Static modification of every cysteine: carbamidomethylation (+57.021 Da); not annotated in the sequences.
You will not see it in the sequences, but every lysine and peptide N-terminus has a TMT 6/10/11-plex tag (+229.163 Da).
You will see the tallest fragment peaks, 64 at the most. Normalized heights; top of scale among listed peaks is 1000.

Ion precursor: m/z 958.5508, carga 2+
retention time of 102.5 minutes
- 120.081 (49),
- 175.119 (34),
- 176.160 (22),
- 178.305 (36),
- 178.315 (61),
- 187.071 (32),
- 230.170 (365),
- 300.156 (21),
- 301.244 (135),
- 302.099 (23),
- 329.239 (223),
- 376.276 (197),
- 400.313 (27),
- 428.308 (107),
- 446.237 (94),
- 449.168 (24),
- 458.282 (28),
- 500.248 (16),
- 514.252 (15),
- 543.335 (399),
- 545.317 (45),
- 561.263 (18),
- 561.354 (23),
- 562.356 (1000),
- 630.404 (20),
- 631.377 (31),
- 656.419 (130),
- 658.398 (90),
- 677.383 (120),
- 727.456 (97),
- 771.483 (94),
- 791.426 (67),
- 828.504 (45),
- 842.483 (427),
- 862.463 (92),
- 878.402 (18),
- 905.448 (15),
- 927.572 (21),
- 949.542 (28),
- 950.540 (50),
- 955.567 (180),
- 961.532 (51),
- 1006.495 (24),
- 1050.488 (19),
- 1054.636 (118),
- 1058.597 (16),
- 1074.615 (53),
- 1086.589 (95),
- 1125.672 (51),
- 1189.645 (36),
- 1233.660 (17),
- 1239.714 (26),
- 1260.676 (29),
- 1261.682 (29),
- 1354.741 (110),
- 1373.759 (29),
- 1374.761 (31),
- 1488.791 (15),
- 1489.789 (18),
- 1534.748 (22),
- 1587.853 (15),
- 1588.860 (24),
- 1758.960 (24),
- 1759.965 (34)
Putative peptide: VVDLADIVANN[Deamidated]WK (99%)
Modified residues: deamidation on N11
Formula: C82[13C]8H144N18[15N]2O25
Calculated monoisotopic mass: 1915.0821 Da
Bond coverage: 12 of 12
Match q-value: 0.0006
Precursor neutral mass: 1915.087 Da
Residues the ladder does not order: none
Assigned peaks: 187.071: internal-AD | 230.170: tag ion | 300.156: internal-DLA | 301.244: a1 | 329.239: b1 | 376.276: y1 | 400.313: a2 | 428.308: b2 | 543.335: b3 | 562.356: y2 | 656.419: b4 | 677.383: y3 | 727.456: b5 | 791.426: y4 | 842.483: b6 | 862.463: y5 | 927.572: a7 | 949.542: precursor-H2O²⁺ | 955.567: b7 | 961.532: y6 | 1054.636: b8 | 1074.615: y7 | 1125.672: b9 | 1189.645: y8 | 1239.714: b10 | 1260.676: y9 | 1261.682: y9 13C | 1354.741: b11 | 1373.759: y10 | 1374.761: y10 13C | 1488.791: y11 | 1489.789: y11 13C | 1587.853: y12 | 1588.860: y12 13C

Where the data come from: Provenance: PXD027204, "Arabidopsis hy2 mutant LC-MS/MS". The analysed material came from Arabidopsis thaliana. Enzyme used for proteolysis: trypsin. The spectra come from Orbitrap Fusion Lumos, and fragmentation was by HCD.